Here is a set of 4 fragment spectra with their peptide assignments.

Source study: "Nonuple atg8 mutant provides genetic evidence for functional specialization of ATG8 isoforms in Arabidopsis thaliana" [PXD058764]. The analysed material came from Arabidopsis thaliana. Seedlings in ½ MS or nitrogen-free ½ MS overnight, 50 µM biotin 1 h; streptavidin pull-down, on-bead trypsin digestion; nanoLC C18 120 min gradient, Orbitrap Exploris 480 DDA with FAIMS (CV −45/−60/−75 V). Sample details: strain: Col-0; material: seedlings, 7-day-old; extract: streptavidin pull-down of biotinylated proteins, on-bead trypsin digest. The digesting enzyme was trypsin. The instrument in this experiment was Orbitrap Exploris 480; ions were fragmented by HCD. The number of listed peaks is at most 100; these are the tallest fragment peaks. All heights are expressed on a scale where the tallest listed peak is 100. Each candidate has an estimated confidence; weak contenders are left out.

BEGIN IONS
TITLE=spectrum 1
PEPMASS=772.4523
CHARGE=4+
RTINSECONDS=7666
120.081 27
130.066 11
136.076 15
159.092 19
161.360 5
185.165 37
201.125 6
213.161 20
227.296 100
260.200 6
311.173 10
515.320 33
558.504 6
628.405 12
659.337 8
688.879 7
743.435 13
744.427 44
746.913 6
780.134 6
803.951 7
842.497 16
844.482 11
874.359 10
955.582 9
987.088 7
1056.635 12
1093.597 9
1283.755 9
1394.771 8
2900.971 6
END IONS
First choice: VISTVPIHLSIFSPNVVNLTLVDLPGLTK 0.90
Cleavages seen: 8 of 28 | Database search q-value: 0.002
Annotation: 515.320 is y5, 628.405 is y6, 743.435 is y7, 842.497 is y8, 955.582 is y9, 1056.635 is y10, 1283.755 is y12, 213.161 is b2, 201.125 is y4-NH3^2+, 844.482 is b16-NH3^2+, 185.165 is a2, 311.173 is internal PNV, 120.081 is immonium F

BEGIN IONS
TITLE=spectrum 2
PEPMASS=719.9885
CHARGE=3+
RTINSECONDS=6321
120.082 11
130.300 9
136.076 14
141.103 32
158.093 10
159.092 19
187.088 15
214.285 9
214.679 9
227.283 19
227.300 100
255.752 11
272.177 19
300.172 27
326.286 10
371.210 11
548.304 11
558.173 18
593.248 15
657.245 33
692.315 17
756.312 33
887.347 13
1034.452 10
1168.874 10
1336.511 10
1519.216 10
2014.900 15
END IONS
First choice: IWAFGPETTGPNMVVDM[Oxidation]C[Methylthio]K 0.90
Cleavages seen: 6 of 18 | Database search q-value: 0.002
Annotation: 558.173 is y4, 657.245 is y5, 756.312 is y6, 887.347 is y7, 300.172 is b2, 371.210 is b3, 593.248 is y5-CH4SO, 692.315 is y6-CH4SO, 1034.452 is y9-CH4SO, 272.177 is a2, 120.082 is immonium F, 159.092 is immonium W

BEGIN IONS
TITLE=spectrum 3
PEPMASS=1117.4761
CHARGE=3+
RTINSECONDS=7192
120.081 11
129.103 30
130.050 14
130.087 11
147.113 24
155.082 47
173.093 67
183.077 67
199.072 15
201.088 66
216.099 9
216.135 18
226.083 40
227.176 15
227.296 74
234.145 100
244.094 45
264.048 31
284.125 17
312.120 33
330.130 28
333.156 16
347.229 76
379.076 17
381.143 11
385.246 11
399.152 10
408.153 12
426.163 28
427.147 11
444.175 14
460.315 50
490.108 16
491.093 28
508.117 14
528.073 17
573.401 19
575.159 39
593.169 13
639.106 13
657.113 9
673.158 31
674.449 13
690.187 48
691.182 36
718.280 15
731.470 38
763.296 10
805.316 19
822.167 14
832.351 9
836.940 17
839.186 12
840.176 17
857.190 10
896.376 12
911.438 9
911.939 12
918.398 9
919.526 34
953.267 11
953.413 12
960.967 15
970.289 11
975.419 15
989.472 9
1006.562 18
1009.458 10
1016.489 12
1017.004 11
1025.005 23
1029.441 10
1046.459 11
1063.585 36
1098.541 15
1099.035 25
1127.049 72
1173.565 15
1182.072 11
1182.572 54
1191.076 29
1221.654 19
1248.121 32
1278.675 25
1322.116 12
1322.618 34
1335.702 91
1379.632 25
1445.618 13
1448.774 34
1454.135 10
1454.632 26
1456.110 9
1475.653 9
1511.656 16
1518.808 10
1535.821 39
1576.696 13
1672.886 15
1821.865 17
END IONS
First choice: EAENC[Methylthio]DC[Methylthio]LQGFQVC[Methylthio]HSLGGGTGSGMGTLLISK 0.99
Cleavages seen: 28 of 31 | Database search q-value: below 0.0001
Annotation: 147.113 is y1, 234.145 is y2, 347.229 is y3, 460.315 is y4, 573.401 is y5, 674.449 is y6, 731.470 is y7, 919.526 is y9, 1006.562 is y10, 1063.585 is y11, 1221.654 is y13, 1278.675 is y14, 1335.702 is y15, 1448.774 is y16, 1535.821 is y17, 1672.886 is y18, 836.940 is y18^2+, 1821.865 is y19, 911.438 is y19^2+, 960.967 is y20^2+, 1025.005 is y21^2+, 1098.541 is y22^2+, 1127.049 is y23^2+, 1191.076 is y24^2+, 1322.116 is y26^2+, 1379.632 is y27^2+, 1454.135 is y28^2+, 201.088 is b2, 330.130 is b3, 444.175 is b4, 593.169 is b5, 857.190 is b7, 970.289 is b8, 129.103 is y1-H2O, 130.087 is y1-NH3, 216.135 is y2-H2O, 1518.808 is y17-NH3, 1016.489 is y21-NH3^2+, 1182.072 is y24-H2O^2+, 1182.572 is y24-NH3^2+, 1445.618 is y28-NH3^2+, 183.077 is b2-H2O, 312.120 is b3-H2O, 426.163 is b4-H2O, 427.147 is b4-NH3, 575.159 is b5-H2O, 690.187 is b6-H2O, 691.182 is b6-NH3, 839.186 is b7-H2O, 840.176 is b7-NH3, 953.267 is b8-NH3, 173.093 is a2, 216.099 is internal GGT, 226.083 is internal EN-H2O, 227.176 is internal LL, 244.094 is internal EN, 264.048 is internal NC[Methylthio], 333.156 is internal QGF, 379.076 is internal NC[Methylthio]D, 385.246 is internal GTLL, 508.117 is internal ENC[Methylthio]D, 528.073 is internal NC[Methylthio]DC[Methylthio], 120.081 is immonium F, 911.939 is y19^2+ isotope, 1099.035 is y22^2+ isotope, 1322.618 is y26^2+ isotope, 1454.632 is y28^2+ isotope

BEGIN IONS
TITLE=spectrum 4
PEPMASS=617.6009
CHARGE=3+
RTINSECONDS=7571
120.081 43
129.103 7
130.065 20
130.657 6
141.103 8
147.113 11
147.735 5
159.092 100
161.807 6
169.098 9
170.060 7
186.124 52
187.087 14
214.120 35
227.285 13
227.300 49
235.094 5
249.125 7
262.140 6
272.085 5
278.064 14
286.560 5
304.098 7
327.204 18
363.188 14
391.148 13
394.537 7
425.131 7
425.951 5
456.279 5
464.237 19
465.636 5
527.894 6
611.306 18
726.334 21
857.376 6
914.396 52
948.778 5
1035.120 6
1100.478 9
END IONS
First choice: NVLC[Methylthio]QFWGMDFTTDK 0.99
Cleavages seen: 11 of 14 | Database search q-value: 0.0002
Annotation: 147.113 is y1, 262.140 is y2, 363.188 is y3, 464.237 is y4, 611.306 is y5, 726.334 is y6, 857.376 is y7, 914.396 is y8, 1100.478 is y9, 214.120 is b2, 327.204 is b3, 129.103 is y1-H2O, 186.124 is a2, 249.125 is internal FT, 278.064 is internal C[Methylthio]Q, 304.098 is internal GMD, 391.148 is internal LC[Methylthio]Q, 425.131 is internal C[Methylthio]QF, 120.081 is immonium F, 159.092 is immonium W